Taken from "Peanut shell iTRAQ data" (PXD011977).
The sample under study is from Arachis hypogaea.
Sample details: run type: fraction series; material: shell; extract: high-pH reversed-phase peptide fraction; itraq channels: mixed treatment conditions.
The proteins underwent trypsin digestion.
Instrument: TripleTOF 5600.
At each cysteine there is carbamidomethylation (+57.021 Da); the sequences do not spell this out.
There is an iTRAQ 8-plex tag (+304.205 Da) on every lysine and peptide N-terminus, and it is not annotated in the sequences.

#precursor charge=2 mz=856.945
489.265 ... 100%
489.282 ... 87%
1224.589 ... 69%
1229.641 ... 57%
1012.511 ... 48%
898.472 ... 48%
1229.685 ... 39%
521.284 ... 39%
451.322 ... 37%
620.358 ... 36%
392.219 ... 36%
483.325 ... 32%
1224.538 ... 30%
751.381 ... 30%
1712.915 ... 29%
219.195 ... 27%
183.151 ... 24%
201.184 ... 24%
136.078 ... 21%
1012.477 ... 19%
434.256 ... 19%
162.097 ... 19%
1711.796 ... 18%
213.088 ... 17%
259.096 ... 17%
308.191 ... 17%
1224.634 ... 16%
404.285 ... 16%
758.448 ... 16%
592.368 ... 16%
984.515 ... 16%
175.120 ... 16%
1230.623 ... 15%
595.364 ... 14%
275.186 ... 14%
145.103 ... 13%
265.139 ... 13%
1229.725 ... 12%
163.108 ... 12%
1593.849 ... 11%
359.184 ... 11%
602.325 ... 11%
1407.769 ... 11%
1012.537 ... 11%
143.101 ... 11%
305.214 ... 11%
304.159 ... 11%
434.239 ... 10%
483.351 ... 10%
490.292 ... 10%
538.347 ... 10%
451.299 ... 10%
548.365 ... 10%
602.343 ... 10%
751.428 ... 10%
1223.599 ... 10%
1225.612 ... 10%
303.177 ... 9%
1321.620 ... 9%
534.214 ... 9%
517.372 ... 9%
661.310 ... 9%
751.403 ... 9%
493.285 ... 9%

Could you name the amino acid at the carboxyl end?
That is tyrosine (Y).

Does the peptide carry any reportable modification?
No, none to report.

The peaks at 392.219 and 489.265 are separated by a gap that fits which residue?
Gap: 97.046 | Match: proline (P) | Residue mass: 97.053

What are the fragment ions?
489.265: y_4
1224.589: b_8
1012.511: b_6
898.472: b_5
521.284: b_2
620.358: b_3
392.219: y_3
136.078: imm. Y
434.256: b_1
592.368: a_3
984.515: a_6
305.214: tag ion
602.343: b_3-H2O
1321.620: b_9
751.403: b_4
493.285: a_2

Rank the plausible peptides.
ESVMFNPDPPIY [0.99]

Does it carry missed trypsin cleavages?
None.

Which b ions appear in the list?
b1, b2, b3, b4, b5, b6, b8 and b9.

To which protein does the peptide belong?
Mitogen-activated protein kinase (Ahy_A04g018111, A0A444ZMP3), residues 365 to 376.

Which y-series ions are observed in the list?
y3 and y4.